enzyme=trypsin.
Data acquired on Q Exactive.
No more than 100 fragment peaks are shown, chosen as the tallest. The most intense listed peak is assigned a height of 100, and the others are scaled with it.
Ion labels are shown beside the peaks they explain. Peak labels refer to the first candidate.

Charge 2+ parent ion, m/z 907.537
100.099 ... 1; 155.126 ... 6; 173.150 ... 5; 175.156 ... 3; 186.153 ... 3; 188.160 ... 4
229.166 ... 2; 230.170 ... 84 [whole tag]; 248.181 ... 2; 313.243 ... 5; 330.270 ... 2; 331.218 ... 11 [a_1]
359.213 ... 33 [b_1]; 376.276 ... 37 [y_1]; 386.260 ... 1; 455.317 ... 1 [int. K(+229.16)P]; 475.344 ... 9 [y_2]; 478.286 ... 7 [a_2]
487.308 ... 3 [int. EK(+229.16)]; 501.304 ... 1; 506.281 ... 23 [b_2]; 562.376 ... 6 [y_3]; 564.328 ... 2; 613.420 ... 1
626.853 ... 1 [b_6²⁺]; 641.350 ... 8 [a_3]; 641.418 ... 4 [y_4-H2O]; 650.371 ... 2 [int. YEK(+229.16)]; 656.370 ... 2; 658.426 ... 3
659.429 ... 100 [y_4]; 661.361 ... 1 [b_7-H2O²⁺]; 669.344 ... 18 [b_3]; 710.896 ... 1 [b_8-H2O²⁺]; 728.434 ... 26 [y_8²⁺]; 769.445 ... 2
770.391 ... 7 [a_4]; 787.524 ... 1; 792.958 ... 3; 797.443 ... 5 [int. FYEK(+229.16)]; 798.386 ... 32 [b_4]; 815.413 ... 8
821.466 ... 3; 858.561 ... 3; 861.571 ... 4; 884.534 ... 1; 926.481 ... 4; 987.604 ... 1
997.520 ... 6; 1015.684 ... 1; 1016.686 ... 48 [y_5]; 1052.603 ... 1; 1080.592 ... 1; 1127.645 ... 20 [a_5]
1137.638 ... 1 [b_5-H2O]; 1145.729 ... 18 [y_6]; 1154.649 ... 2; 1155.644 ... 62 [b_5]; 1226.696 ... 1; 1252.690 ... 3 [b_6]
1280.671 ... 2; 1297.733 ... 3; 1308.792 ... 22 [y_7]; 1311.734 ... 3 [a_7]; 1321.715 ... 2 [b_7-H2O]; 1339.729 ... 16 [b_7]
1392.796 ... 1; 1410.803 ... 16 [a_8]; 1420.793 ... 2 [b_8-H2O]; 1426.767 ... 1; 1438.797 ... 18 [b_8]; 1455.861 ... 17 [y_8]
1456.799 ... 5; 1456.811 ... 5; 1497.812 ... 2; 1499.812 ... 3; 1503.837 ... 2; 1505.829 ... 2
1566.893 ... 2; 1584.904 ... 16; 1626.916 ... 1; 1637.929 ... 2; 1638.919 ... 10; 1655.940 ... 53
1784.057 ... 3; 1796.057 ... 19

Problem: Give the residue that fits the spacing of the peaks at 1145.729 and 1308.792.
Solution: They sit 163.063 apart, and that matches tyrosine (Y) (residue mass 163.063).

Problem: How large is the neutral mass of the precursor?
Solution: First m/z − 1.00728, then × 2: 1813.059 Da.

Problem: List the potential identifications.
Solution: (+229.16)-EFYEK(+229.16)PSVK(+229.16)
How sure: 99%
Also possible: n/a

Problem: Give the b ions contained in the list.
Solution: b1, b2, b3, b4, b5, b6, b7 and b8.

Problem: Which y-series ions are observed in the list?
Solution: y1, y2, y3, y4, y5, y6, y7 and y8.